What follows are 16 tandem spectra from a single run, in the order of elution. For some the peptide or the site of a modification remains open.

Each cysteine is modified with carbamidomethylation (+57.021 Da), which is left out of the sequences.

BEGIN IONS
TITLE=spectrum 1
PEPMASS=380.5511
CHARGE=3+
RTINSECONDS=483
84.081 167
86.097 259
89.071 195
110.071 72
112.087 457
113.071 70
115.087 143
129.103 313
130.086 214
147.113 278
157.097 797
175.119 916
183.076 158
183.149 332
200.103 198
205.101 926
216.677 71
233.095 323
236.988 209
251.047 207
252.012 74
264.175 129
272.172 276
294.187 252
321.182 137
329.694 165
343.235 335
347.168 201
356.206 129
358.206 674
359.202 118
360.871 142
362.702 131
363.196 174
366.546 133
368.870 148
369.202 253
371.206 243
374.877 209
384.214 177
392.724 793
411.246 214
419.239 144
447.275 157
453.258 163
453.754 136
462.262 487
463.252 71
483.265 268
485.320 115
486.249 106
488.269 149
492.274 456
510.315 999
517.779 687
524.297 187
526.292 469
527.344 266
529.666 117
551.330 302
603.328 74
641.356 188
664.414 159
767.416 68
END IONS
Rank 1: AQRPALRGDR, 0.99
PTMs: none | Precursor error: -0.4 ppm | Precursor neutral mass: 1138.631 Da
Peak identities:
mz,ion
175.12,y1
392.72,y7 2+
462.26,y8-NH3 2+
526.29,y9-NH3 2+
112.09,R-NH3 immonium
483.27,b9 2+
86.10,L/I immonium
374.88,parent-NH3 3+
347.17,y3
200.10,b2
524.30,b5
384.21,y7-NH3 2+
453.26,b4
183.08,b2-NH3
356.21,b3
486.25,y4-NH3
767.42,y7-NH3

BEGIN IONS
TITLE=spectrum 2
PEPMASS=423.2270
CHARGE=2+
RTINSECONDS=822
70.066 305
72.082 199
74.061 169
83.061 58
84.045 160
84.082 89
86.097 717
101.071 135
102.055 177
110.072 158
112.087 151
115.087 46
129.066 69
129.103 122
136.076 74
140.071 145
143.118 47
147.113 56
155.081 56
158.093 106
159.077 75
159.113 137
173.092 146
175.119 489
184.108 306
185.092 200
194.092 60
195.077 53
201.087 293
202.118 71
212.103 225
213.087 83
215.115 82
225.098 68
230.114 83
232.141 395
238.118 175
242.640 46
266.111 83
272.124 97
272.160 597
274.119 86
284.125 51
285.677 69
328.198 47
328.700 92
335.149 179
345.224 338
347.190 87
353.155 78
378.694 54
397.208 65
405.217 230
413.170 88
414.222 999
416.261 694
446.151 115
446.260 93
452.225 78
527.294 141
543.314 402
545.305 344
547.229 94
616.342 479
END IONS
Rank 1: QTAEALGR, 0.99
PTMs: none | Precursor error: -1.0 ppm | Precursor neutral mass: 844.439 Da
Peak identities:
mz,ion
414.22,parent-H2O 2+
86.10,L/I immonium
416.26,y4
175.12,y1
616.34,y6
232.14,y2
545.31,y5
345.22,y3
201.09,internal-AE
212.10,b2-H2O
102.06,E immonium
74.06,T immonium
84.05,E-H2O immonium
112.09,R-NH3 immonium
173.09,internal-TA
527.29,y5-H2O
101.07,a1
158.09,y1-NH3
272.12,internal-AEA
413.17,b4-NH3
213.09,b2-NH3
230.11,b2
215.12,y2-NH3
202.12,a2
155.08,internal-TA-H2O
284.13,b3-NH3
328.20,y3-NH3

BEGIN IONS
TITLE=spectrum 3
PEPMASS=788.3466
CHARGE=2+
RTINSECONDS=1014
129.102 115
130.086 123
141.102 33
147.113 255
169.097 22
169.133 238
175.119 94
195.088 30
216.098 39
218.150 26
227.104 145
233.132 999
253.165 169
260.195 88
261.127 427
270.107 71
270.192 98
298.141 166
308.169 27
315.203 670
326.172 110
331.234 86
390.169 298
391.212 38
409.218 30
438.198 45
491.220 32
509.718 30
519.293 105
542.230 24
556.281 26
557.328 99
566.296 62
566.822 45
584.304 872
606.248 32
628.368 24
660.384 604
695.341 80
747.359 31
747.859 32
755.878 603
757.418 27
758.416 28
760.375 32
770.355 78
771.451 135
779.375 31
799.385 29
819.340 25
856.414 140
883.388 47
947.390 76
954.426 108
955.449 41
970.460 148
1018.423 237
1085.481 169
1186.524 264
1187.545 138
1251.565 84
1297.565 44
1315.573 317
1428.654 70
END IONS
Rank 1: M[Oxidation]IETDNGSQPGDPAK, 0.90
PTMs: oxidation on M1 | Precursor error: -6.1 ppm | Precursor neutral mass: 1574.679 Da
Peak identities:
mz,ion
233.13,a2
584.30,y6
315.20,y3
261.13,b2
1315.57,y13
390.17,b3
1186.52,y12
147.11,y1
1085.48,y11
970.46,y10
856.41,y9
130.09,y1-NH3
129.10,y1-H2O
326.17,b3-CH4SO
695.34,y7-NH3
270.11,internal-PGD
1428.65,y14
566.30,y6-H2O
438.20,internal-PGDPA
1297.57,y13-H2O
216.10,internal-SQ
141.10,internal-PA-CO
491.22,b4
606.25,b5
799.39,y8
218.15,y2
169.10,internal-PA
Likely co-fragmented peptide: REQAAM[Oxidation]DEAPEAIK, 2+, precursor 787.88. Ions: y2 260.20, y3 331.23, b5 556.28, y5 557.33, y6 628.37, b8 947.39, b9 1018.42

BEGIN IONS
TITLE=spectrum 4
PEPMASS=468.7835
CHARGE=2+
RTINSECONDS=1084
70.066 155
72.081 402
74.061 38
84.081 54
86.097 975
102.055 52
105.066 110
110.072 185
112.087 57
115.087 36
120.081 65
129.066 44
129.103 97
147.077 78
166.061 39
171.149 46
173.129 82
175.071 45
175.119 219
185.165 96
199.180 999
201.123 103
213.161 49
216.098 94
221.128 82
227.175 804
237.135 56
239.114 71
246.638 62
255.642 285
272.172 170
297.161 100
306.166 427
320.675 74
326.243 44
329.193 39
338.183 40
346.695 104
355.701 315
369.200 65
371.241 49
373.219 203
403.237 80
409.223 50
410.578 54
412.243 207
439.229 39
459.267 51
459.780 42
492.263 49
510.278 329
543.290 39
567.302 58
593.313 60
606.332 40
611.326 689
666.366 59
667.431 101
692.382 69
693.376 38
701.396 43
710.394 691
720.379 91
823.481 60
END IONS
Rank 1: LLVTHTPR, 0.99
PTMs: none | Precursor error: -3.0 ppm | Precursor neutral mass: 935.552 Da
Peak identities:
mz,ion
199.18,a2
86.10,L/I immonium
227.18,b2
710.39,y6
611.33,y5
306.17,y5 2+
72.08,V immonium
510.28,y4
355.70,y6 2+
255.64,y4 2+
175.12,y1
412.24,y7 2+
373.22,y3
110.07,H immonium
272.17,y2
70.07,P immonium
346.70,y6-H2O 2+
201.12,internal-VT
297.16,y5-H2O 2+
185.17,internal-LV-CO
173.13,internal-VT-CO
403.24,y7-H2O 2+
239.11,internal-TH
692.38,y6-H2O
246.64,y4-H2O 2+
823.48,y7
593.31,y5-H2O
112.09,R-NH3 immonium
213.16,internal-LV
492.26,y4-H2O
326.24,b3
459.78,parent-H2O 2+
338.18,internal-VTH
439.23,internal-VTHT
74.06,T immonium

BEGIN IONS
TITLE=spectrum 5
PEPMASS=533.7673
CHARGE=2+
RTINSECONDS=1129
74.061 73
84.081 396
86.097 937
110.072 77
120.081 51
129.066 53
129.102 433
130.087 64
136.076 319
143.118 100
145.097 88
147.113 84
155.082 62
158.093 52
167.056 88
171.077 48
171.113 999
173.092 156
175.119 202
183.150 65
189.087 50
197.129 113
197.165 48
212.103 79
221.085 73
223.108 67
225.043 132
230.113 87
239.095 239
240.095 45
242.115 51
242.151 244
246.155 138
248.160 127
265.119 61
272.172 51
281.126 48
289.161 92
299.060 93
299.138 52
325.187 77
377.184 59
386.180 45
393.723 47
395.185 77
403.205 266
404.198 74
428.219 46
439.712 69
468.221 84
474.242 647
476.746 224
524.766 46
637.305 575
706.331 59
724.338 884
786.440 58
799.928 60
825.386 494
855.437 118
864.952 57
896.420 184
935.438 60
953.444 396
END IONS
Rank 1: LGATSYANGGR, 0.99
PTMs: none | Precursor error: -0.3 ppm | Precursor neutral mass: 1065.520 Da
Peak identities:
mz,ion
171.11,b2
86.10,L/I immonium
724.34,y7
474.24,y5
637.31,y6
825.39,y8
953.44,y10
136.08,Y immonium
403.21,y4
242.15,b3
175.12,y1
896.42,y9
173.09,internal-AT
143.12,a2
289.16,y3
145.10,internal-AT-CO
230.11,internal-GAT
468.22,y10-H2O 2+
212.10,internal-GAT-H2O
325.19,b4-H2O
74.06,T immonium
439.71,y9-H2O 2+
155.08,internal-AT-H2O
935.44,y10-H2O
706.33,y7-H2O
129.07,internal-GA
158.09,y1-NH3
189.09,internal-TS
171.08,internal-TS-H2O
524.77,parent-H2O 2+
386.18,y4-NH3

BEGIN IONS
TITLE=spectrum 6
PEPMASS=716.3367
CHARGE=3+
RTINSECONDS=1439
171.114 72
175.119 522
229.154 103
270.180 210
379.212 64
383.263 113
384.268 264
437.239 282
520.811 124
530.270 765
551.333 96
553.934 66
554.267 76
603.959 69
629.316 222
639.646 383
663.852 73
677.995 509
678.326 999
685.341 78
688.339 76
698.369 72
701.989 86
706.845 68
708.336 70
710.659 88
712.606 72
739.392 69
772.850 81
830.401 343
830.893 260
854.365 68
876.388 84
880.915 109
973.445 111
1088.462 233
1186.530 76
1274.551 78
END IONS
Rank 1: DDRTPGAYPDADRGGYPPAR, 0.90
PTMs: none | Precursor error: +2.5 ppm | Precursor neutral mass: 2145.988 Da
Peak identities:
mz,ion
678.33,y19 3+ 13C
530.27,y10 2+
175.12,y1
678.00,y19 3+
830.40,y16 2+
437.24,y8 2+
1088.46,b10
973.45,b9
880.92,y17 2+
710.66,parent-NH3 3+
876.39,b8
772.85,b15 2+
1274.55,b12
854.37,b16 2+

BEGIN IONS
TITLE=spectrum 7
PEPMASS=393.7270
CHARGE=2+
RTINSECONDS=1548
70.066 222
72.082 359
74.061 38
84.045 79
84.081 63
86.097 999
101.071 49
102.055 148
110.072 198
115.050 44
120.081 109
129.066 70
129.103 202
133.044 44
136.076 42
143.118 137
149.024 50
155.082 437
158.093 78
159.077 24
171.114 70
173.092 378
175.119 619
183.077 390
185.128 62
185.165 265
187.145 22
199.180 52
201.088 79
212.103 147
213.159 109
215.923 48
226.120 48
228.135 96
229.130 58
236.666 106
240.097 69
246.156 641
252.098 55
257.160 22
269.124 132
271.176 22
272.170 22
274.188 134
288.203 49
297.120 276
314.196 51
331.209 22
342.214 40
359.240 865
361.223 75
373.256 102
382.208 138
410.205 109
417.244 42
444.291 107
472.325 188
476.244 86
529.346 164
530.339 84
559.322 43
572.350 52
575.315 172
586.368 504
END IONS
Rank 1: EAGGLLAR, 0.99
PTMs: none | Precursor error: -0.1 ppm | Precursor neutral mass: 785.439 Da
Peak identities:
mz,ion
86.10,L/I immonium
359.24,y3
246.16,y2
175.12,y1
586.37,y6
183.08,b2-H2O
173.09,a2
297.12,b4-H2O
472.33,y4
529.35,y5
102.06,a1
143.12,internal-GL-CO
410.21,b5-H2O
236.67,y4 2+
228.14,internal-GGL
84.05,E-H2O immonium
201.09,b2
158.09,y1-NH3
129.07,internal-AG
171.11,internal-GL
240.10,b3-H2O
185.13,internal-LA
229.13,y2-NH3
101.07,internal-AG-CO
115.05,internal-GG
342.21,y3-NH3

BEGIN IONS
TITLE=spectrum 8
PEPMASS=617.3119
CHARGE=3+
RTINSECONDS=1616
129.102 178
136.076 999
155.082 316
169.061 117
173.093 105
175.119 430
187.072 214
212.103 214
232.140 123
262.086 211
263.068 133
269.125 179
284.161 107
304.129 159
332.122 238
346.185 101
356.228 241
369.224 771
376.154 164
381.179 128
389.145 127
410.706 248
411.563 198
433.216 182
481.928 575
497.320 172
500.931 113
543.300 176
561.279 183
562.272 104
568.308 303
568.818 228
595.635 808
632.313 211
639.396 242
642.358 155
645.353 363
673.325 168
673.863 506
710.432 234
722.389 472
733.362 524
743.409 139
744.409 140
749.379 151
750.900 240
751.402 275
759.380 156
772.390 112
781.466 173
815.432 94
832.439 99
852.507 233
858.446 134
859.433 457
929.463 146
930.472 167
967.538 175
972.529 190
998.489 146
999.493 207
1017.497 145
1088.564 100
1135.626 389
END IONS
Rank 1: EGYGPGGPPADAAAAAKPPR, 0.99
PTMs: none | Precursor error: +1.1 ppm | Precursor neutral mass: 1848.914 Da
Peak identities:
mz,ion
136.08,Y immonium
369.22,y3
673.86,y15 2+
722.39,y16 2+
175.12,y1
1135.63,y12
645.35,y14 2+
155.08,internal-GP
751.40,y17 2+ 13C
639.40,y6
750.90,y17 2+
332.12,b3-H2O
710.43,y7
852.51,y9
187.07,b2
212.10,internal-GPG
269.13,internal-GPGG
967.54,y10
781.47,y8
497.32,y4
381.18,internal-PPAD
389.15,b4-H2O
169.06,b2-H2O
832.44,y18 2+

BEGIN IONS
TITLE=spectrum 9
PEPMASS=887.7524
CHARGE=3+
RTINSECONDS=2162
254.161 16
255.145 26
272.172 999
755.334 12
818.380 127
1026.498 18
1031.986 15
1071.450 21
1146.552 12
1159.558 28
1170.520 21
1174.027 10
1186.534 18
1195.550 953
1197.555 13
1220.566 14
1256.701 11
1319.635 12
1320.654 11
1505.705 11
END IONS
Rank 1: [Gln->pyro-Glu]-QSETGGWRGEVPRPDAAGPAGSAGDPR, 0.60
Precursor neutral mass: 2660.235 Da
Peak identities:
mz,ion
272.17,y2
1195.55,b25 2+
818.38,b15 2+
255.15,y2-NH3
1170.52,b11
1071.45,b10
1026.50,y12
1186.53,b25-H2O 2+
254.16,y2-H2O
1220.57,y14-H2O

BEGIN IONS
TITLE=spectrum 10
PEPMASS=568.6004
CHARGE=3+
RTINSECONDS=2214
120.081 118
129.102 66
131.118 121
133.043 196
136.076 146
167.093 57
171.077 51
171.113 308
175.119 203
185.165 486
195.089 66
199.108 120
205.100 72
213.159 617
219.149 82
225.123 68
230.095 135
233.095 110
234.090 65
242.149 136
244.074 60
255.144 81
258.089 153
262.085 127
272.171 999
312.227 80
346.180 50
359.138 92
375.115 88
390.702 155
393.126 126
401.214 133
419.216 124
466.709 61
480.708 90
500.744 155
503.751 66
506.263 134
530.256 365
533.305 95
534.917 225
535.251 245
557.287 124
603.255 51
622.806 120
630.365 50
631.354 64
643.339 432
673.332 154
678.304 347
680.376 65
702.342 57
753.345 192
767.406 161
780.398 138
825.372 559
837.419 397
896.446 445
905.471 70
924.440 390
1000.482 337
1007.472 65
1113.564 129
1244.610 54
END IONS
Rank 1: TPCTMLYGHIEEPR, 0.99
PTMs: only the fixed ones | Precursor error: -0.8 ppm | Precursor neutral mass: 1702.779 Da
Peak identities:
mz,ion
272.17,y2
643.34,y5
837.42,y7
530.26,y4
1000.48,y8
171.11,a2
535.25,y13 3+ 13C
534.92,y13 3+
175.12,y1
133.04,C(cam) immonium
753.35,y12 2+
390.70,y6 2+
500.74,y8 2+
673.33,y11 2+
258.09,internal-PC
136.08,Y immonium
780.40,y6
230.10,internal-PC-CO
401.21,y3
1113.56,y9
262.09,internal-CT
393.13,internal-CTM
557.29,y9 2+
419.22,y7 2+
199.11,b2
622.81,y10 2+
233.10,internal-TM
359.14,b3
375.12,internal-CTM-H2O
255.14,y2-NH3
205.10,internal-TM-CO
195.09,internal-GH
234.09,internal-CT-CO
244.07,internal-CT-H2O
167.09,internal-GH-CO
1244.61,y10
346.18,internal-TML
Likely co-fragmented peptide: LQESFGLTSR, 2+, precursor 569.30. Ions: b2 242.15, y5 533.31, y6 680.38, y7 767.41, y8 896.45

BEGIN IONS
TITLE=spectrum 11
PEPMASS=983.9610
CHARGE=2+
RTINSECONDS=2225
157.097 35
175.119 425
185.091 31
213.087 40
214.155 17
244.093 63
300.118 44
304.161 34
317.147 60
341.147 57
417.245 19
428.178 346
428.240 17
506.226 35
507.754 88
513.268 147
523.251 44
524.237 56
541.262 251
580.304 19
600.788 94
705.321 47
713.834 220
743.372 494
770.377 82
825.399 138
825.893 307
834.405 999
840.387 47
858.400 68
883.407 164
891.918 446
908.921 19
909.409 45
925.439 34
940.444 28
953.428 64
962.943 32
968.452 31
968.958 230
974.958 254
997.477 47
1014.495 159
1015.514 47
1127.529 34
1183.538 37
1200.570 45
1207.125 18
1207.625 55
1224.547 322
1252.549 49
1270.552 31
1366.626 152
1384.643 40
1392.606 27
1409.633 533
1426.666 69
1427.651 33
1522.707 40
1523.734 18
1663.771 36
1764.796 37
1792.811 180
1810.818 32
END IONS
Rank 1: SPDQIPEADRDYYLER, 0.99
PTMs: none | Precursor error: +0.3 ppm | Precursor neutral mass: 1965.907 Da
Peak identities:
mz,ion
834.41,y13 2+
1409.63,y11-NH3
743.37,y5
891.92,y14 2+
175.12,y1
428.18,b4
1224.55,b11
825.89,y13-NH3 2+
974.96,parent-H2O 2+
541.26,b5
713.83,y11 2+
1792.81,b15
883.41,y14-NH3 2+
1014.50,y7
513.27,a5
825.40,y13-H2O 2+
600.79,y9 2+
770.38,y12 2+
1426.67,y11
858.40,y6
953.43,b9
244.09,internal-DQ
341.15,internal-PDQ
524.24,b5-NH3
840.39,y6-H2O
997.48,y7-NH3
705.32,y11-NH3 2+
1200.57,y9
300.12,b3
523.25,b5-H2O
213.09,internal-PD
1522.71,y12-NH3
1764.80,y14-H2O
1183.54,y9-NH3
1663.77,b14
157.10,a2
304.16,y2
185.09,b2
940.44,y15 2+
417.25,y3
580.30,y4

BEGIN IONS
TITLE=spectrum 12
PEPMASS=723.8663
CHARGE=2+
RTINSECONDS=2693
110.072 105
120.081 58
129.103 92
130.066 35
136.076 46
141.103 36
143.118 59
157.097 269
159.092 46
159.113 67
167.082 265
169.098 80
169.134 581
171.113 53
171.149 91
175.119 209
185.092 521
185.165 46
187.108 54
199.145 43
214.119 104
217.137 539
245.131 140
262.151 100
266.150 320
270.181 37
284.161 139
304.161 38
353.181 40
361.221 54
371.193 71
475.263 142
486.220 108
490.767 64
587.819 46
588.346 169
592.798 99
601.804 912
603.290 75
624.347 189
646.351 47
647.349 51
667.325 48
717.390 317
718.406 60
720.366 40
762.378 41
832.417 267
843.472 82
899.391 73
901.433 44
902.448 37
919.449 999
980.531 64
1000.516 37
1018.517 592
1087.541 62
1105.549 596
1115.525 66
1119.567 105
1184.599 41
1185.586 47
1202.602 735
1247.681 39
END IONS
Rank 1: LMPSVSDELNVSR, 0.99
PTMs: none | Precursor error: -0.3 ppm | Precursor neutral mass: 1445.718 Da
Peak identities:
mz,ion
919.45,y8
601.80,y11 2+
1202.60,y11
1105.55,y10
1018.52,y9
217.14,a2
185.09,internal-PS
266.15,internal-PSV-H2O
717.39,y6
157.10,internal-PS-CO
832.42,y7
167.08,internal-PS-H2O
175.12,y1
588.35,y5
475.26,y4
245.13,b2
284.16,internal-PSV
486.22,internal-PSVSD
214.12,internal-NV
262.15,y2
592.80,y11-H2O 2+
169.10,internal-SV-H2O
371.19,internal-PSVS
159.11,internal-SV-CO
1087.54,y10-H2O
361.22,y3
187.11,internal-SV
667.33,y12 2+
1185.59,b11
901.43,y8-H2O
1184.60,y11-H2O

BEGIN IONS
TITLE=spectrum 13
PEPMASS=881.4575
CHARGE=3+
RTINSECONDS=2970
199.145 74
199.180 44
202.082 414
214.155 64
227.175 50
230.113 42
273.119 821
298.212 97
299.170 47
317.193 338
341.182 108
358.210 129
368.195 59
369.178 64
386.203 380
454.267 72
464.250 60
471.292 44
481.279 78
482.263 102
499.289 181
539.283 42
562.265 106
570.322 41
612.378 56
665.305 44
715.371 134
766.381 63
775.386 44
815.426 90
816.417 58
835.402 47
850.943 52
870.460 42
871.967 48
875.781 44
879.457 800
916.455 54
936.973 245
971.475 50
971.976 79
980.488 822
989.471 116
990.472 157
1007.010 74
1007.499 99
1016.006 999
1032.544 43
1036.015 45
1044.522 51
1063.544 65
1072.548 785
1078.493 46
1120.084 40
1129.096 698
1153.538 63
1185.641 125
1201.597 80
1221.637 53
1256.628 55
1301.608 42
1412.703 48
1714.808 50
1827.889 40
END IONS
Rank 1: SNAILLASDGATVGVGMGQVNRVDAAR, 0.90
PTMs: none | Precursor error: -3.8 ppm | Precursor neutral mass: 2641.351 Da
Peak identities:
mz,ion
1016.01,y21 2+
980.49,y20 2+
273.12,b3
879.46,y18 2+
1072.55,y22 2+
1129.10,y23 2+
202.08,b2
386.20,b4
317.19,y3
936.97,y19 2+
499.29,b5
715.37,y14 2+
358.21,a4
1185.64,y24 2+
482.26,b5-NH3
1007.50,y21-NH3 2+
298.21,internal-AIL
815.43,y16 2+
971.98,y20-NH3 2+
481.28,b5-H2O
1007.01,y21-H2O 2+
1063.54,y22-H2O 2+
369.18,b4-NH3
368.20,b4-H2O
612.38,b6
1256.63,y12-NH3
850.94,y17 2+
971.48,y20-H2O 2+
227.18,internal-IL
1412.70,y14-NH3
299.17,internal-NAI
471.29,a5
875.78,parent-NH3 3+
199.18,internal-IL-CO
230.11,internal-GAT
870.46,y18-H2O 2+
1120.08,y23-H2O 2+

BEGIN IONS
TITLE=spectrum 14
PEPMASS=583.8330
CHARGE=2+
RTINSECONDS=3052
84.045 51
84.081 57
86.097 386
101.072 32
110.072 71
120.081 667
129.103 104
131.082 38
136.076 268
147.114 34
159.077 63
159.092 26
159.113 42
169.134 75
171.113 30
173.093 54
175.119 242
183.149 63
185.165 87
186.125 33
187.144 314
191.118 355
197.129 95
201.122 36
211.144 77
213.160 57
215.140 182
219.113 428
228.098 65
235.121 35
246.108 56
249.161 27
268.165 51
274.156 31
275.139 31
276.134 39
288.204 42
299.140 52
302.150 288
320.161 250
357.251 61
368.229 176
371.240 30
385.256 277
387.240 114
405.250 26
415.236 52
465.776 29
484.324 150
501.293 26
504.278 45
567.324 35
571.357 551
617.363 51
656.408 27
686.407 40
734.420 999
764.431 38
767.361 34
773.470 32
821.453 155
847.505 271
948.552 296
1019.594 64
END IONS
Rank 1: FATLYSVPLR, 0.99
PTMs: none | Precursor error: +1.6 ppm | Precursor neutral mass: 1165.651 Da
Peak identities:
mz,ion
734.42,y6
120.08,F immonium
571.36,y5
219.11,b2
86.10,L/I immonium
191.12,a2
187.14,internal-TL-CO
948.55,y8
302.15,b3-H2O
385.26,y3
847.51,y7
136.08,Y immonium
320.16,b3
175.12,y1
215.14,internal-TL
368.23,y3-NH3
484.32,y4
197.13,internal-VP
211.14,internal-PL
169.13,internal-VP-CO
1019.59,y9
183.15,internal-PL-CO
173.09,internal-AT
415.24,b4-H2O
288.20,y2
465.78,y8-H2O 2+
501.29,y9-H2O 2+

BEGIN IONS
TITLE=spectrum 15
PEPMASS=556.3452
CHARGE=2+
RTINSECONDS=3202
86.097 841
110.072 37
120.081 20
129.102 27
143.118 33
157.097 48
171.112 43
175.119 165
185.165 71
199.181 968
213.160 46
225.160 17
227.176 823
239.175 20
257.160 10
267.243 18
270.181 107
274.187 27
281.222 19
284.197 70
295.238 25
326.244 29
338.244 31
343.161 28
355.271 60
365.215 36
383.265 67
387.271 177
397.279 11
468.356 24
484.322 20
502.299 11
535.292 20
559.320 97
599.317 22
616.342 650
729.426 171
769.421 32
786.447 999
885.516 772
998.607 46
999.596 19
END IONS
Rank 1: LLVGLGGDLVR, 0.99
PTMs: none | Precursor error: -0.2 ppm | Precursor neutral mass: 1110.676 Da
Peak identities:
mz,ion
786.45,y8
199.18,a2
86.10,L/I immonium
227.18,b2
885.52,y9
616.34,y6
387.27,y3
729.43,y7
175.12,y1
270.18,internal-LVG
559.32,y5
185.17,internal-LV-CO
383.27,b4
355.27,a4
157.10,internal-VG
213.16,internal-LV
998.61,y10
171.11,internal-GL
365.22,y7 2+
143.12,internal-GL-CO
769.42,y8-NH3
326.24,b3
343.16,internal-LGGD
129.10,internal-VG-CO
274.19,y2
599.32,y6-NH3
502.30,y4
257.16,y2-NH3

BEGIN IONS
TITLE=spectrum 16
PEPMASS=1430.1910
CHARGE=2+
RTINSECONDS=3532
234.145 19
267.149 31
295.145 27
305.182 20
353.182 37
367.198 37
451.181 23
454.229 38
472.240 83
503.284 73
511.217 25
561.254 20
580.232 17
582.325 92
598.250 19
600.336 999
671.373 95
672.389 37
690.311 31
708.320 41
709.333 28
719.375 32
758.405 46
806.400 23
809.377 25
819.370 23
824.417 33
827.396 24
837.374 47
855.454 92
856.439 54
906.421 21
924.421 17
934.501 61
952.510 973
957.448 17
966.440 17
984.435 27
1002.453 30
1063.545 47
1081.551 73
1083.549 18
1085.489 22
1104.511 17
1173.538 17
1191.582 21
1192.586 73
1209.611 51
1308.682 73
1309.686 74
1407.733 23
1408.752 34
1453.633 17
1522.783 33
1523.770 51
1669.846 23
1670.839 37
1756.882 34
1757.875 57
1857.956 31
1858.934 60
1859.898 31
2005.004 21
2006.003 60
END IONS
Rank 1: FFTDSSGLFTSFDVVQEPPSAPPTASK, 0.99
PTMs: none | Precursor error: +0.8 ppm | Precursor neutral mass: 2858.367 Da
Peak identities:
mz,ion
600.34,y6
952.51,y10
671.37,y7
582.33,y6-H2O
855.45,y9
1309.69,y13 13C
1081.55,y11
1192.59,y12-NH3
503.28,y5
1308.68,y13
934.50,y10-H2O
1757.88,y17 13C
1209.61,y12
1063.55,y11-H2O
837.37,b8-H2O
758.41,y8
454.23,internal-VQEP
367.20,internal-APPT
353.18,internal-PPSA
1670.84,y16 13C
1756.88,y17
1522.78,y15
267.15,a2
1002.45,b9
984.44,b9-H2O
295.15,b2
511.22,b4
451.18,internal-FTDS
1669.85,y16
1407.73,y14
1085.49,b10-H2O
2005.00,y19
305.18,y3
598.25,b5
234.15,y2

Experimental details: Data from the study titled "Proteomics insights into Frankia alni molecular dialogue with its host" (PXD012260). Sample species: Frankia alni ACN14a. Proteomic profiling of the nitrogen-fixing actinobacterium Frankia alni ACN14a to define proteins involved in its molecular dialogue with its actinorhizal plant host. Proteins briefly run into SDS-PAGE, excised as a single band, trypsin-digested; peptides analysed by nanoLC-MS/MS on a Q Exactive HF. Sample conditions: strain: ACN14a. Enzymatic digestion was performed using trypsin.